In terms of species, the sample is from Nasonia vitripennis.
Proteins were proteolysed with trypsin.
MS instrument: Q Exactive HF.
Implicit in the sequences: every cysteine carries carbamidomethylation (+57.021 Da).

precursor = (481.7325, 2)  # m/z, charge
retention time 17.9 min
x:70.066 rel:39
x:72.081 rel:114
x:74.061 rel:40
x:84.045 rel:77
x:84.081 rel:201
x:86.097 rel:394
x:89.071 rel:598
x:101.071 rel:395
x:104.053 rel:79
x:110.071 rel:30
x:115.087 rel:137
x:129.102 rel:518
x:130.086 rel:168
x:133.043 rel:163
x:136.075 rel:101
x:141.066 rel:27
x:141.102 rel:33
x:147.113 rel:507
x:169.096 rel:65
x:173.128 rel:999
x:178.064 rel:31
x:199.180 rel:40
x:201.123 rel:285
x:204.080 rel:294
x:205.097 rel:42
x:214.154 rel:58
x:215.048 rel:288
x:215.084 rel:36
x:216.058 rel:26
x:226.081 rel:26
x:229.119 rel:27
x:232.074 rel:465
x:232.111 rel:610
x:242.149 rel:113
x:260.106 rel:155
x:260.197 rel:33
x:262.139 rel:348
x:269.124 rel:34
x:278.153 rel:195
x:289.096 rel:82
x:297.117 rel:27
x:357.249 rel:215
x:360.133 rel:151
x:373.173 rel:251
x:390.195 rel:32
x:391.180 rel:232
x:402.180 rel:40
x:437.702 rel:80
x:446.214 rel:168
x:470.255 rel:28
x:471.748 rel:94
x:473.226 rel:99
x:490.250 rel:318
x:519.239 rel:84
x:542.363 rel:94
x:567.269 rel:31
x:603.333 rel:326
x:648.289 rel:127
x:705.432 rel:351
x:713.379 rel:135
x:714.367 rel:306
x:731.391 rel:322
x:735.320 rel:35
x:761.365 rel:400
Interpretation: ACQIVEDK
P(correct): 0.99
Chemical formula: C39H67N11O15S; Calculated mass: 961.4539 Da; Mass error: -3.6 ppm; Matched intensity: 51%; Bonds covered: 7 of 7; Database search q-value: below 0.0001; Taxon: Nasonia vitripennis; Residues the ladder does not order: none
Interpreted peaks: [(72.081, "immonium V"), (84.045, "immonium E-H2O"), (84.081, "immonium K-NH3"), (86.097, "immonium L/I"), (101.071, "immonium Q"), (129.102, "y1-H2O"), (130.086, "y1-NH3"), (133.043, "immonium C(cam)"), (147.113, "y1"), (204.080, "a2"), (232.074, "b2"), (262.139, "y2"), (360.133, "b3"), (373.173, "y3-H2O"), (391.180, "y3"), (402.180, "int. CQI"), (437.702, "y7-NH3++"), (446.214, "y7++"), (490.250, "y4"), (603.333, "y5"), (713.379, "y6-H2O"), (714.367, "y6-NH3"), (731.391, "y6")]